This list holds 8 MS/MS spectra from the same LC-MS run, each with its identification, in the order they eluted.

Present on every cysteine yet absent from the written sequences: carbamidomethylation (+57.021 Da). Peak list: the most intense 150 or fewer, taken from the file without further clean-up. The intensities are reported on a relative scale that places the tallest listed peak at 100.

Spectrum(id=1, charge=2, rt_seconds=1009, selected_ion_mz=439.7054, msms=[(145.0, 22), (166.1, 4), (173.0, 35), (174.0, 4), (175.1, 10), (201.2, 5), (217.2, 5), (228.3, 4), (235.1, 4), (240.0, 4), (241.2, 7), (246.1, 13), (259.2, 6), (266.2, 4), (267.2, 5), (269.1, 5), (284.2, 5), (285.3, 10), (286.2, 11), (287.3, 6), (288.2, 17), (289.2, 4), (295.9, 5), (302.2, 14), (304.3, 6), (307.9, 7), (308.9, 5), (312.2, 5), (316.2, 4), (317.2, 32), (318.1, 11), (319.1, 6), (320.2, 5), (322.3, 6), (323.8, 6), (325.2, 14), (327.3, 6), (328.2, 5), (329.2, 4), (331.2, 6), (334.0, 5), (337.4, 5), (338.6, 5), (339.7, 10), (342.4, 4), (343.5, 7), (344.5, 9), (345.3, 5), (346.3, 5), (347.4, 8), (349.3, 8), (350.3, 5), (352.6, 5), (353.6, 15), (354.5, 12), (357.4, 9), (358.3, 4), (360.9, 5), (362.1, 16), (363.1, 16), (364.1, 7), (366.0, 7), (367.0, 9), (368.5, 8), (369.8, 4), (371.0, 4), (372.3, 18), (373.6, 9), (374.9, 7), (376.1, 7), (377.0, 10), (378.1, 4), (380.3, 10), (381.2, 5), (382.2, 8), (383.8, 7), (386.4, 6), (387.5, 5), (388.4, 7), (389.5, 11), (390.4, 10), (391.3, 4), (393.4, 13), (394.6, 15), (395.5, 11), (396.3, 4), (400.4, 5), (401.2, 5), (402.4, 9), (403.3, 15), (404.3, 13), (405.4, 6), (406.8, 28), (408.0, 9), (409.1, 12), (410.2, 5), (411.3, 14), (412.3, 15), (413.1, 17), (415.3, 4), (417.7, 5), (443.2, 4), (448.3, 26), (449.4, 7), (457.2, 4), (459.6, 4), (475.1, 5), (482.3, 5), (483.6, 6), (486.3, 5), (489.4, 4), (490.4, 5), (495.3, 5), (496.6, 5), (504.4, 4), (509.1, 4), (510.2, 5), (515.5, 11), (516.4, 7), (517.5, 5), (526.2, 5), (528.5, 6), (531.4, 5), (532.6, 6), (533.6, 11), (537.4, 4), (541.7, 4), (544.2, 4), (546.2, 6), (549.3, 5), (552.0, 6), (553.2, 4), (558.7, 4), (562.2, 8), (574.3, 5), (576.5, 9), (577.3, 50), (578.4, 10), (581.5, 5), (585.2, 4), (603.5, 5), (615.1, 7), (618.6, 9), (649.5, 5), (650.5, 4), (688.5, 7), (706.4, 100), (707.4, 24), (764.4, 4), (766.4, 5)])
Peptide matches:
* TAEEMAAR, almost certain
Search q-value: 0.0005
Species: Trypanosoma cruzi
Labelled peaks: 706.4 y6+, 577.3 y5+, 173.0 b2+, 317.2 y3+, 448.3 y4+, 707.4 y6+ isotope, 145.0 a2+, 302.2 b3+, 389.5 y7++, 175.1 y1+, 578.4 y5+ isotope, 562.2 b5+, 449.4 y4+ isotope, 284.2 b3-H2O+, 544.2 b5-H2O+

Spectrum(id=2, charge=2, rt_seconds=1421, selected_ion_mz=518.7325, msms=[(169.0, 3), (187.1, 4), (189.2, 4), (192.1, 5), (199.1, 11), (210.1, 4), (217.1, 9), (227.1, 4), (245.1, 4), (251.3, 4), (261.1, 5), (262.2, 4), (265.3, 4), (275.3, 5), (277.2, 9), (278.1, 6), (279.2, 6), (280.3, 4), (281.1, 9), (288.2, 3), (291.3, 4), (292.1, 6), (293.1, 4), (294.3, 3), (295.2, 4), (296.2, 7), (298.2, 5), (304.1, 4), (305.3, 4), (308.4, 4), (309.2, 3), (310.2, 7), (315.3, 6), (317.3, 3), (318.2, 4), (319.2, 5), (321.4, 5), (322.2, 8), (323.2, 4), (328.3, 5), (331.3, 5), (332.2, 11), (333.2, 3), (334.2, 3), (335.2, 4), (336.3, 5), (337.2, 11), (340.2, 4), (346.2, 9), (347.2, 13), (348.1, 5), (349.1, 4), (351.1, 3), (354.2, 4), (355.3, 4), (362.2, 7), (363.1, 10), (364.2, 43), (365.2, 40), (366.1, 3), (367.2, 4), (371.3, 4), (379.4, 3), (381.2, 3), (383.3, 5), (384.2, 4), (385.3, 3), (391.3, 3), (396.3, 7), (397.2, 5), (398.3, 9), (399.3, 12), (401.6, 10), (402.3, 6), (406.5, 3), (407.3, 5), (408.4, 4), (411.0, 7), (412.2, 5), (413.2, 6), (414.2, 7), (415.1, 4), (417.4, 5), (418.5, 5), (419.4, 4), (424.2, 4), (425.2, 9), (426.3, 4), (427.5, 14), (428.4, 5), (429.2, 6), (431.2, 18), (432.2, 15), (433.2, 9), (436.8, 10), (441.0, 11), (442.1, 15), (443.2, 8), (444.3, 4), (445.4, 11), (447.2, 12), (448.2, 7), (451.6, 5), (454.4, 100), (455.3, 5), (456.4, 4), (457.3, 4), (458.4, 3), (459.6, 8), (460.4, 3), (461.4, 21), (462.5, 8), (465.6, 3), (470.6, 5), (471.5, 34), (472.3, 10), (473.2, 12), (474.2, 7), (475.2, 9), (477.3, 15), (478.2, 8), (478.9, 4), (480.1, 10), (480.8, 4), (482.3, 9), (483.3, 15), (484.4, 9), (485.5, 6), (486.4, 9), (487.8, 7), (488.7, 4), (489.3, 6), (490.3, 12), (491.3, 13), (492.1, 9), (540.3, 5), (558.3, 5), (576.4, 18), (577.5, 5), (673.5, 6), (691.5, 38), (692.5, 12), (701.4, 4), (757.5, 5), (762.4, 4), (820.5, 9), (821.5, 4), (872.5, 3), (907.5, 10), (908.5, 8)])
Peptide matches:
* (+42.01)-SSEDDWKK, almost certain
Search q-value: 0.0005
Species: Trypanosoma cruzi
Labelled peaks: 454.4 y7++, 691.5 y5+, 461.4 y3+, 576.4 y4+, 692.5 y5+ isotope, 199.1 b2-H2O+, 907.5 y7+, 820.5 y6+, 346.2 b3+, 217.1 b2+, 462.5 y3+ isotope, 275.3 y2+, 577.5 y4+ isotope, 328.3 b3-H2O+, 189.2 a2+, 318.2 a3+, 762.4 b6+, 821.5 y6+ isotope

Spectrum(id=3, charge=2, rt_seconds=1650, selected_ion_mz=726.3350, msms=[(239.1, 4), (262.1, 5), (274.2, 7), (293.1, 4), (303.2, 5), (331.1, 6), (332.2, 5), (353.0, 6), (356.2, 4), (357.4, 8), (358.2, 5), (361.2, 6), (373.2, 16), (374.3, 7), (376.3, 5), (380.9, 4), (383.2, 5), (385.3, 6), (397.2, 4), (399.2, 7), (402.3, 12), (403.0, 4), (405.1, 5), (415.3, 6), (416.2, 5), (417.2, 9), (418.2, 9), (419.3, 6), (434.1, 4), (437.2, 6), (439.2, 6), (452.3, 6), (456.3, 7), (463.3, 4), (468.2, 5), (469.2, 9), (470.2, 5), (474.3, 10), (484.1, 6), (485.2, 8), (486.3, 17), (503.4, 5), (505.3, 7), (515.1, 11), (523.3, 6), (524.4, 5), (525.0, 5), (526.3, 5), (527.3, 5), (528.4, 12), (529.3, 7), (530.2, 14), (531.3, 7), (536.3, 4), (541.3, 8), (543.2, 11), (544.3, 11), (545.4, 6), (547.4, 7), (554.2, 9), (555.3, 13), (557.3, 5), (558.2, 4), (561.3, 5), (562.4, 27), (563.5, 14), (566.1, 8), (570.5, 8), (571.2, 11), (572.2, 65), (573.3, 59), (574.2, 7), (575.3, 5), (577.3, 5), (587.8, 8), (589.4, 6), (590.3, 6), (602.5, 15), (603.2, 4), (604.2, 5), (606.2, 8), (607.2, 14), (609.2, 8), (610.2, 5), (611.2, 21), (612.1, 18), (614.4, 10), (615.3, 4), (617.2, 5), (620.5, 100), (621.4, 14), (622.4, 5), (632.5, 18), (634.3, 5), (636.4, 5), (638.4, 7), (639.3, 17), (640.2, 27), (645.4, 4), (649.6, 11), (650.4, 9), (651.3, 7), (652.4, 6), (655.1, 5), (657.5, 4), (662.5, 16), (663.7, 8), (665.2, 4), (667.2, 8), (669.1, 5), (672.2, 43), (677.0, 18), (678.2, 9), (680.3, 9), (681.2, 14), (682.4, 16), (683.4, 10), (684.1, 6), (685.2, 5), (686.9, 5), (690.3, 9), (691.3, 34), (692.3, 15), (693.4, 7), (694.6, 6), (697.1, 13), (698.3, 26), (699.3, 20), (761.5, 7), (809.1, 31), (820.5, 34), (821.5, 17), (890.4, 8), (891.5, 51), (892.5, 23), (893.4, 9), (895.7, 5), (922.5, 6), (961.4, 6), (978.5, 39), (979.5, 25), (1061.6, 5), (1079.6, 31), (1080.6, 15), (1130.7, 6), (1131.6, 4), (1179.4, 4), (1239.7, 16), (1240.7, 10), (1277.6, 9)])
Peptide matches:
* VICTSAEECQVR, almost certain
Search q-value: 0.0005
Species: Trypanosoma cruzi
Labelled peaks: 620.5 y10++, 891.5 y7+, 978.5 y8+, 691.3 y5+, 820.5 y6+, 1079.6 y9+, 562.4 y4+, 979.5 y8+ isotope, 892.5 y7+ isotope, 677.0 y11++, 632.5 b6+, 821.5 y6+ isotope, 373.2 b3+, 1239.7 y10+, 1080.6 y9+ isotope, 692.3 y5+ isotope, 402.3 y3+, 544.3 y4-H2O+, 1240.7 y10+ isotope, 474.3 b4+, 614.4 b6-H2O+, 1277.6 b11+, 890.4 b8+, 456.3 b4-H2O+, 761.5 b7+, 274.2 y2+, 561.3 b5+, 1061.6 y9-H2O+, 615.3 b6-H2O+ isotope

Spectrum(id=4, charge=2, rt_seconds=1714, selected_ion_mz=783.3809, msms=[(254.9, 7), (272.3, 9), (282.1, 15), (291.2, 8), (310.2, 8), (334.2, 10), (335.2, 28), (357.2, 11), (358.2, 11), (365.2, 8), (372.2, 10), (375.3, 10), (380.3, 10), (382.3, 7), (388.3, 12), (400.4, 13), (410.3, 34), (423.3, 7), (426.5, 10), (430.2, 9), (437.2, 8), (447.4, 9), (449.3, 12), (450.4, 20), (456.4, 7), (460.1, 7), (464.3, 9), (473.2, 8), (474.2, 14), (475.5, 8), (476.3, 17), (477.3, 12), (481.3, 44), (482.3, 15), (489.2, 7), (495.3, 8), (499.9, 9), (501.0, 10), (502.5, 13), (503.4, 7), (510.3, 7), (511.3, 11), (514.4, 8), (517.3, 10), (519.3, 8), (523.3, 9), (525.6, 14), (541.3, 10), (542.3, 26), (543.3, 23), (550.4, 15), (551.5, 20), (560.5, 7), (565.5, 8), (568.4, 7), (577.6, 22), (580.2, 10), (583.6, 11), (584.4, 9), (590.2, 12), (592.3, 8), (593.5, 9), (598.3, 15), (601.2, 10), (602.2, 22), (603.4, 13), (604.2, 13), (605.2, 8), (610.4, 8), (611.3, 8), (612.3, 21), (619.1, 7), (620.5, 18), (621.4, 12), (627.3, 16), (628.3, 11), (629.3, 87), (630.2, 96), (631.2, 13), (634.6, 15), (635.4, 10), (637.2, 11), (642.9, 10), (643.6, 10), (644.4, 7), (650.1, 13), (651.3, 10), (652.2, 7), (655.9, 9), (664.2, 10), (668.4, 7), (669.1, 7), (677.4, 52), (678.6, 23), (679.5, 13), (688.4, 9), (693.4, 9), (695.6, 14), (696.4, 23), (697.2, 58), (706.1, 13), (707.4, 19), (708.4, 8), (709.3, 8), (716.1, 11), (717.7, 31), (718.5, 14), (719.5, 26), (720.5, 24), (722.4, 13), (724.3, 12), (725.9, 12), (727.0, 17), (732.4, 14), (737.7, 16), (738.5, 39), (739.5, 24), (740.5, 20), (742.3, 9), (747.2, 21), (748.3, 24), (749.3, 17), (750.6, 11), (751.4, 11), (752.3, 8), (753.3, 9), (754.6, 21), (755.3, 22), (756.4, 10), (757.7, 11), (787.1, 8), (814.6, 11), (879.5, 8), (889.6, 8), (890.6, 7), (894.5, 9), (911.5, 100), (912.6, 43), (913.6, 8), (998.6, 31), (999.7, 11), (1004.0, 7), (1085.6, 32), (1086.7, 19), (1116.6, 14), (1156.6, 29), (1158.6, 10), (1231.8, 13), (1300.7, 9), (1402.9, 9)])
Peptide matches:
* (-17.03)-QVAQASSPHGGIDSTK, almost certain
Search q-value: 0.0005
Species: Trypanosoma cruzi
Labelled peaks: 911.5 y9+, 677.4 y7+, 481.3 b5+, 912.6 y9+ isotope, 410.3 b4+, 1085.6 y11+, 998.6 y10+, 1156.6 y12+, 335.2 y3+, 450.4 y4+, 1086.7 y11+ isotope, 620.5 y6+, 627.3 a7+, 482.3 b5+ isotope, 282.1 b3+, 1116.6 b12+, 999.7 y10+ isotope, 464.3 b5-NH3+, 894.5 y9-NH3+, 1300.7 b14-H2O+, 382.3 a4+, 568.4 b6+, 456.4 y9++

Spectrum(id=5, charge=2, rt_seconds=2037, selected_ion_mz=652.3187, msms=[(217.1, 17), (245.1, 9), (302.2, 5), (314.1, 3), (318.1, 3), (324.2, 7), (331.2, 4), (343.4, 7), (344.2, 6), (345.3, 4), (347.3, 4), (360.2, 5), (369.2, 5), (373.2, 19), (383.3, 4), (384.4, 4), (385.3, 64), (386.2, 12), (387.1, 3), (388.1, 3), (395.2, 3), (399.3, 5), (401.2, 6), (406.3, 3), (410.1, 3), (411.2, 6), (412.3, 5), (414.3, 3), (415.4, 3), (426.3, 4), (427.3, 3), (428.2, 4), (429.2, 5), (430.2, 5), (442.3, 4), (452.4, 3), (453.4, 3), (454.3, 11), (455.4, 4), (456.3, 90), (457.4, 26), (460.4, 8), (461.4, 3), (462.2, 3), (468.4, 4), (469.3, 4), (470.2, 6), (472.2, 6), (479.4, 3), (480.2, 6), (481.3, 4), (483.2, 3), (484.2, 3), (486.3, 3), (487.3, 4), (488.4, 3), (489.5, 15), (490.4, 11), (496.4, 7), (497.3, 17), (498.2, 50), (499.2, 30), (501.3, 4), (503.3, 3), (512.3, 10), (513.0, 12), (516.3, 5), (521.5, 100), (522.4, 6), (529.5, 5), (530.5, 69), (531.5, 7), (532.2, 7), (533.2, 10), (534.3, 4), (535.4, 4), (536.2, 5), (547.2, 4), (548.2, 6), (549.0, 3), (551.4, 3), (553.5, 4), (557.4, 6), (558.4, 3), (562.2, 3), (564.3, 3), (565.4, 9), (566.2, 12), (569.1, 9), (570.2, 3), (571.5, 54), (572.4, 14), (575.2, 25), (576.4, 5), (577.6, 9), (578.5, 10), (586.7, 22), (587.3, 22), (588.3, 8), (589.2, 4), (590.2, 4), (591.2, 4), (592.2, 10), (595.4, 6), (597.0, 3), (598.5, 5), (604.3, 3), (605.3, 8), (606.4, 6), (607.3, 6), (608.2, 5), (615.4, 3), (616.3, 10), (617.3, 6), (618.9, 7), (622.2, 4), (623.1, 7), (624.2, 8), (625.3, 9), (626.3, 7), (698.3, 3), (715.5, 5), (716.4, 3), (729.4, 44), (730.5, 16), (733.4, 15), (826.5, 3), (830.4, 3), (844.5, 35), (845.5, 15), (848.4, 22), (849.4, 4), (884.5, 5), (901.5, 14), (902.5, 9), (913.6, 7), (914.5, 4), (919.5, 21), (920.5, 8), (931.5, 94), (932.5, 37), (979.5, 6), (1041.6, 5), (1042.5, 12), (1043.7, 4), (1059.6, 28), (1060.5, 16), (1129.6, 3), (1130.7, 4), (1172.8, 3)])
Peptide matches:
* MLQSDSADAPLR, almost certain
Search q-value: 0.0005
Species: Trypanosoma cruzi
Labelled peaks: 521.5 y10-H2O++, 931.5 y9+, 456.3 y4+, 530.5 y10++, 385.3 y3+, 571.5 y5+, 729.4 y7+, 932.5 y9+ isotope, 844.5 y8+, 1059.6 y10+, 457.4 y4+ isotope, 575.2 b5+, 848.4 b8+, 919.5 b9+, 373.2 b3+, 217.1 a2+, 730.5 y7+ isotope, 1060.5 y10+ isotope, 733.4 b7+, 845.5 y8+ isotope, 572.4 y5+ isotope, 901.5 b9-H2O+, 386.2 y3+ isotope, 1042.5 y10-NH3+, 245.1 b2+, 460.4 b4+, 920.5 b9+ isotope, 557.4 b5-H2O+, 1041.6 y10-H2O+, 576.4 b5+ isotope, 442.3 b4-H2O+, 849.4 b8+ isotope, 1043.7 y10-NH3+ isotope, 830.4 b8-H2O+, 461.4 b4+ isotope, 1129.6 b11+

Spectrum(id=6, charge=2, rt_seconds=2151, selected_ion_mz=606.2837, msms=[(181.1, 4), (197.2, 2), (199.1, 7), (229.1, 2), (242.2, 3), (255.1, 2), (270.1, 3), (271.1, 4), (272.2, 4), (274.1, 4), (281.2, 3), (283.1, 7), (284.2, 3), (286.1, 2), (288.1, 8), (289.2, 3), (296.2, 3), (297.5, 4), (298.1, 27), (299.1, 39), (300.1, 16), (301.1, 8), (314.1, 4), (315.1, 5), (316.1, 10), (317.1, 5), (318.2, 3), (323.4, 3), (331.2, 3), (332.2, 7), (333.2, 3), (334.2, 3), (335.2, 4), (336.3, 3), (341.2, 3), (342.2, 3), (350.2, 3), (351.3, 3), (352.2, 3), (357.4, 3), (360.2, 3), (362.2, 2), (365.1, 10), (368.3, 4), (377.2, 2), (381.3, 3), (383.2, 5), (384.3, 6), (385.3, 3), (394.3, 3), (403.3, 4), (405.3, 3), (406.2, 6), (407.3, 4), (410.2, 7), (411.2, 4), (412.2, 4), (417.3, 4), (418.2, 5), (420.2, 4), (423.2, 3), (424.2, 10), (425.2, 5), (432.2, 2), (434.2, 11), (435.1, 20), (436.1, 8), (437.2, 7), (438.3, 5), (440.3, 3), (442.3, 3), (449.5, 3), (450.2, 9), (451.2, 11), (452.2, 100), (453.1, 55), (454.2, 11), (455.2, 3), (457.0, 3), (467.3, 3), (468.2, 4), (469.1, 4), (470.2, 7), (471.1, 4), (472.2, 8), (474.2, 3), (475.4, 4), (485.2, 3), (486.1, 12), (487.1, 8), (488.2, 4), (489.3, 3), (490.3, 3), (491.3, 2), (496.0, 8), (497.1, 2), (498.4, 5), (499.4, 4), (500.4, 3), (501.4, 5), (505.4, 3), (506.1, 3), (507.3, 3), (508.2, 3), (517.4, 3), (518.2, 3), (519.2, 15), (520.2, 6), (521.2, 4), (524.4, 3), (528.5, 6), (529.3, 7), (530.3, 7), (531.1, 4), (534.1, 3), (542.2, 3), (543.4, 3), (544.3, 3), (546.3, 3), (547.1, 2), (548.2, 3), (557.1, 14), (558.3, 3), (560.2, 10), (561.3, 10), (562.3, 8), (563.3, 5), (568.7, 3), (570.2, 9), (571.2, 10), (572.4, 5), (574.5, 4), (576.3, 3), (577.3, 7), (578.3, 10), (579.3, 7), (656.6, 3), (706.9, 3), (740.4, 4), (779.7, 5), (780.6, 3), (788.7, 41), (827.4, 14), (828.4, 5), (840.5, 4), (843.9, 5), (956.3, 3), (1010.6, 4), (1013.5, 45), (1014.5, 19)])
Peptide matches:
* VVGESEEMGFK, highly likely
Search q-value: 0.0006
Species: Trypanosoma cruzi
Labelled peaks: 1013.5 y9+, 1014.5 y9+ isotope, 827.4 y7+, 557.1 y10++, 472.2 b5+, 199.1 b2+, 828.4 y7+ isotope

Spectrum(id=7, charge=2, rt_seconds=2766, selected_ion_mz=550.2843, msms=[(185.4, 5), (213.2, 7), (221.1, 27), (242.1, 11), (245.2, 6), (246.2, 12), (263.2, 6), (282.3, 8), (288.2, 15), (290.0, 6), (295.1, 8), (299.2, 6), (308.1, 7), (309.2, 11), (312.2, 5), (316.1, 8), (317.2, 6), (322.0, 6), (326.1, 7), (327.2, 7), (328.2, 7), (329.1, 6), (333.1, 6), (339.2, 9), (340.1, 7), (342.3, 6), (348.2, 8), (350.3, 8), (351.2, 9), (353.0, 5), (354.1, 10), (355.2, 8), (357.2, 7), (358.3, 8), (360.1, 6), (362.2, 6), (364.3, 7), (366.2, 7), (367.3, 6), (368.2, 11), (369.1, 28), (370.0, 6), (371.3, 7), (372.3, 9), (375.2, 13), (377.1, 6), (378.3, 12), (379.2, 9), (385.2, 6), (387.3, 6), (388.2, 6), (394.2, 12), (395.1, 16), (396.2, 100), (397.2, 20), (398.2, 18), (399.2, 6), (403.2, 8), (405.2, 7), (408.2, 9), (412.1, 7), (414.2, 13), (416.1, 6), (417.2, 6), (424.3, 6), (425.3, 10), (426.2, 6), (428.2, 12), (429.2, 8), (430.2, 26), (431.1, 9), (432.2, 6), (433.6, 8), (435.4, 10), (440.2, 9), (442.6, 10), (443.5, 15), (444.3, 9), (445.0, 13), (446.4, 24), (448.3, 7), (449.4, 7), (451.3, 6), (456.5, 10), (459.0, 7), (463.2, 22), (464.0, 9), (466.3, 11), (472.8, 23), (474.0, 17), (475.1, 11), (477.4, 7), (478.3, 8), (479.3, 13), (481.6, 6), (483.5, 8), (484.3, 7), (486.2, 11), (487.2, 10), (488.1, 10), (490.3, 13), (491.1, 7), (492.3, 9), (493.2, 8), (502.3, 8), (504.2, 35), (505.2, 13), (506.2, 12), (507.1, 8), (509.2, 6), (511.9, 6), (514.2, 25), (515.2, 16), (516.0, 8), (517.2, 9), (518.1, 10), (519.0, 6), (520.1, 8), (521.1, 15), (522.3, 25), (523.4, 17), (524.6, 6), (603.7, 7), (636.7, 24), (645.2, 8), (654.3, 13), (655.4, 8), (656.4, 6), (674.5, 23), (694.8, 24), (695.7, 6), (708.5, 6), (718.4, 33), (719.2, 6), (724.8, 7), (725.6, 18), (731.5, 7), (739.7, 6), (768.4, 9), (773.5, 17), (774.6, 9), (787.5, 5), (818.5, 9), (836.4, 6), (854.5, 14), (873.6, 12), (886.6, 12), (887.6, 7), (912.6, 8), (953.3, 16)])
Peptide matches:
* (-17.03)-QGLGSEVAEVK, highly likely
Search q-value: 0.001
Labelled peaks: 446.4 y4+, 674.5 y6+, 725.6 b8+, 854.5 b9+, 654.3 b7+, 375.2 y3+, 246.2 y2+, 339.2 b4+, 408.2 b5-H2O+, 818.5 y8+, 282.3 b3+, 655.4 b7+ isotope, 836.4 b9-H2O+, 708.5 b8-NH3+

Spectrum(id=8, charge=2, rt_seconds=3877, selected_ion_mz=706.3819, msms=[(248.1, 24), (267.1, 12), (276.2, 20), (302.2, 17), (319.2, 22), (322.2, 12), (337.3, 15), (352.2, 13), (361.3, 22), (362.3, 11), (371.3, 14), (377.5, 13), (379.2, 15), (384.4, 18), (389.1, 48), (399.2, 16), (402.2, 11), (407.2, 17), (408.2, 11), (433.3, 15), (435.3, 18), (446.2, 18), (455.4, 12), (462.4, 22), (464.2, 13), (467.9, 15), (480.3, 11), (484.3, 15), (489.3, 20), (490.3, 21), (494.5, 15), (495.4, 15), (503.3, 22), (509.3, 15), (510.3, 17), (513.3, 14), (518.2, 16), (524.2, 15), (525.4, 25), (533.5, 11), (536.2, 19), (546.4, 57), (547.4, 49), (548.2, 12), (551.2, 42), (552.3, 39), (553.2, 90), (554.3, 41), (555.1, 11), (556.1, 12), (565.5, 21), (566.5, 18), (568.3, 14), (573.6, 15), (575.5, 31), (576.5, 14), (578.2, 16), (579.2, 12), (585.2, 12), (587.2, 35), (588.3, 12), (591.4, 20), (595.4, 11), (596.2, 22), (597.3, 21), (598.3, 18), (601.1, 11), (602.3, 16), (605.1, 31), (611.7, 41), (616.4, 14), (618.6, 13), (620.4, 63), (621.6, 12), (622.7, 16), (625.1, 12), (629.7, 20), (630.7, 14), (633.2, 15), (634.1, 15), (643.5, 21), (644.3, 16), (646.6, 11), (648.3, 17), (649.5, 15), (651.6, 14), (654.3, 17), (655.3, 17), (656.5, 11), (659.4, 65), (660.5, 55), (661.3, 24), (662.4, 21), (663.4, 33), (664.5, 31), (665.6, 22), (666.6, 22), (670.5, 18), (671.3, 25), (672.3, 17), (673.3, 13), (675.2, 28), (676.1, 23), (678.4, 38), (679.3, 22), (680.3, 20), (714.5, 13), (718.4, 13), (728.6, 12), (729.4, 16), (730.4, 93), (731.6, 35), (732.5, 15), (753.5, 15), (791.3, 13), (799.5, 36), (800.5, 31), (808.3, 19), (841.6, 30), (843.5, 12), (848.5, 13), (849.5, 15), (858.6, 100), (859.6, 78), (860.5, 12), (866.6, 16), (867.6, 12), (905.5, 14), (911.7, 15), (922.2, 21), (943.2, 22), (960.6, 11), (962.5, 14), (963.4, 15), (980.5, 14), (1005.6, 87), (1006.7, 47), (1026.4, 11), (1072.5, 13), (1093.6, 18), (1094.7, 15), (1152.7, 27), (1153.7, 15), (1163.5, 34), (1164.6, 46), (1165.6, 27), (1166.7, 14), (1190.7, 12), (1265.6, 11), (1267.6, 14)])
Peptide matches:
* ATSFFQALNIATK, almost certain
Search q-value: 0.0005
Labelled peaks: 858.6 y8+, 730.4 y7+, 1005.6 y9+, 659.4 y6+, 620.4 y11++, 546.4 y5+, 389.1 b4-H2O+, 1006.7 y9+ isotope, 1164.6 b11+, 731.6 y7+ isotope, 1152.7 y10+, 1165.6 b11+ isotope, 248.1 y2+, 319.2 y3+, 536.2 b5-H2O+, 1093.6 b10+, 407.2 b4+, 866.6 b8+, 1094.7 b10+ isotope, 379.2 a4+, 1153.7 y10+ isotope, 849.5 b8-NH3+, 980.5 b9+, 962.5 b9-H2O+

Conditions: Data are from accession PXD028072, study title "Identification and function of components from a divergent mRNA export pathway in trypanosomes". The sample originates from Trypanosoma cruzi Dm28c. Cleaved with trypsin. MS used: LTQ Orbitrap XL ETD. Fragment tolerance: 0.5 m/z.